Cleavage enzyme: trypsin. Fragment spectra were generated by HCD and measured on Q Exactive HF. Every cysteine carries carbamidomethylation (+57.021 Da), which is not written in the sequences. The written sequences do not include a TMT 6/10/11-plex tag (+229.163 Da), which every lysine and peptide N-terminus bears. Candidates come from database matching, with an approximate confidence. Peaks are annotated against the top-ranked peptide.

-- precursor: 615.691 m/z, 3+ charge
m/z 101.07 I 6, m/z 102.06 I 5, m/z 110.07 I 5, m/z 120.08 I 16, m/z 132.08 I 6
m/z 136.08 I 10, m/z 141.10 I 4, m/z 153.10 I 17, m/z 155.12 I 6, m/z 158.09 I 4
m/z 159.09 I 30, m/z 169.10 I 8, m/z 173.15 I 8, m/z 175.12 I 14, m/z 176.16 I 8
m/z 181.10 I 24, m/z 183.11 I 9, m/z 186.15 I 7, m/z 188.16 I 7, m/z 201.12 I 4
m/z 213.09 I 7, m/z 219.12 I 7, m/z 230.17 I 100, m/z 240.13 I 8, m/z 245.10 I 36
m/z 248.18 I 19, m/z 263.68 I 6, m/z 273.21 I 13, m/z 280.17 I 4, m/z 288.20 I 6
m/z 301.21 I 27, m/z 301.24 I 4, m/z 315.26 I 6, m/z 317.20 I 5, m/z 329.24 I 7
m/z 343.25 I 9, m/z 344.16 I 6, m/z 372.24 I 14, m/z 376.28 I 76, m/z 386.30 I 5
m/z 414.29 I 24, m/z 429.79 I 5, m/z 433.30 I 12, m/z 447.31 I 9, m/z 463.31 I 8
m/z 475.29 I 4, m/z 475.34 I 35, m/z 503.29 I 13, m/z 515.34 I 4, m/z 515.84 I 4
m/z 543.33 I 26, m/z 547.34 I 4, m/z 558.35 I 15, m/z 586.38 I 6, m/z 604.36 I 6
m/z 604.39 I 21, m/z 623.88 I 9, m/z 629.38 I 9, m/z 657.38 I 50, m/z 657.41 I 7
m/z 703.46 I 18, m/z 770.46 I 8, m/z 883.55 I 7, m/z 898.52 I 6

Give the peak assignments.
- 376.28: y1 +K
- 475.34: y2 +V
- 604.39: y3 +E
- 703.46: y4 +V
- 301.21: b1 +A
- 414.29: b2 +L
- 543.33: b3 +E
- 657.38: b4 +N
- 770.46: b5 +I
- 898.52: b6 +Q
- 586.38: y3-18
- 883.55: y6-64
- 273.21: a1
- 386.30: a2
- 515.34: a3
- 629.38: a4
- 344.16: PM[Oxidation]V internal
- 101.07: imm(Q)
- 102.06: imm(E)
- 230.17: intact tag

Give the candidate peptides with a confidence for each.
ALENIQPM[Oxidation]VEVK
How sure: firm